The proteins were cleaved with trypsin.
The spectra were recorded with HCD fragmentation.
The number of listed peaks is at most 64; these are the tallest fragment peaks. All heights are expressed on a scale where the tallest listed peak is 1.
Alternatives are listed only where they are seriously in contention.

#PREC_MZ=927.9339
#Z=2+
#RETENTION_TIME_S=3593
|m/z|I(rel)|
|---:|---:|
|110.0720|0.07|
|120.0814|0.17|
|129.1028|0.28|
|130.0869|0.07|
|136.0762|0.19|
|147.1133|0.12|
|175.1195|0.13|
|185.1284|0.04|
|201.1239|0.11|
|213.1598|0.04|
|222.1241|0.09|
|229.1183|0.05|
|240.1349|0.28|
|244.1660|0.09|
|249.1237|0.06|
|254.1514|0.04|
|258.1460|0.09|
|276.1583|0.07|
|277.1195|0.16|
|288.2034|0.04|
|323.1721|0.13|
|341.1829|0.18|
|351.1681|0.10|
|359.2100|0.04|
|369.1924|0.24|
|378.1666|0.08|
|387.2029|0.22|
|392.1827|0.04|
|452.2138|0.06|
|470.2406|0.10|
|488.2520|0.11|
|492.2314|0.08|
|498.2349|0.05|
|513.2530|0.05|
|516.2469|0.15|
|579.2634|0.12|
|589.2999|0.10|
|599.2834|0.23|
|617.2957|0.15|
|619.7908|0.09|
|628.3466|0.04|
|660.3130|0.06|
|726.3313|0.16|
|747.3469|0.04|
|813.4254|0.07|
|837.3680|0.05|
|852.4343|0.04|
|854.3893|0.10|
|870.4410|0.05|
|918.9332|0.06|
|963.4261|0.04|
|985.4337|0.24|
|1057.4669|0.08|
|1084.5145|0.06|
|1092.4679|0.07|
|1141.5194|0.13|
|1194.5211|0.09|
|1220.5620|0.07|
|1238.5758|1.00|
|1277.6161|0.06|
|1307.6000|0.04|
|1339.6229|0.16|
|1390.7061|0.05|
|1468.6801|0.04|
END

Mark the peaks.
  147.1133 y1 +K
  276.1583 y2 +E
  492.2314 y4 +SE
  579.2634 y5 +S
  726.3313 y6 +F
  854.3893 y7 +Q
  985.4337 y8 +M
  1141.5194 y10 +GV
  1238.5758 y11 +P
  619.7908 y11++
  1339.6229 y12 +T
  1468.6801 y13 +E
  240.1349 b2 +(pyro)-QK
  387.2029 b3 +F
  516.2469 b4 +E
  617.2957 b5 +T
  870.4410 b8 +PGV
  129.1028 y1-H2O
  130.0869 y1-NH3
  258.1460 y2-H2O
  837.3680 y7-NH3
  1220.5620 y11-H2O
  222.1241 b2-H2O
  369.1924 b3-H2O
  498.2349 b4-H2O
  599.2834 b5-H2O
  852.4343 b8-H2O
  359.2100 a3
  488.2520 a4
  589.2999 a5
  918.9332 precursor-H2O++
  249.1237 int(FE-CO)
  254.1514 int(PGV)
  277.1195 int(FE)
  378.1666 int(FET)
  513.2530 int(PGVMQ)
  120.0814 Imm-F

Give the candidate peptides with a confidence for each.
(pyro)-QKFETPGVMQFSSEEK
How sure: 0.99

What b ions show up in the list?
b2, b3, b4, b5 and b8.

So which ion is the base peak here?
m/z 1238.5758 is identified as y11, representing the last 11 residues (PGVMQFSSEEK), charge 1+.

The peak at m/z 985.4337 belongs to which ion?
The ion observed at m/z 985.4337 is y8. It represents the last 8 residues (MQFSSEEK), charge 1+.

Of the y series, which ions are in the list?
y1, y2, y4, y5, y6, y7, y8, y10, y11, y12 and y13.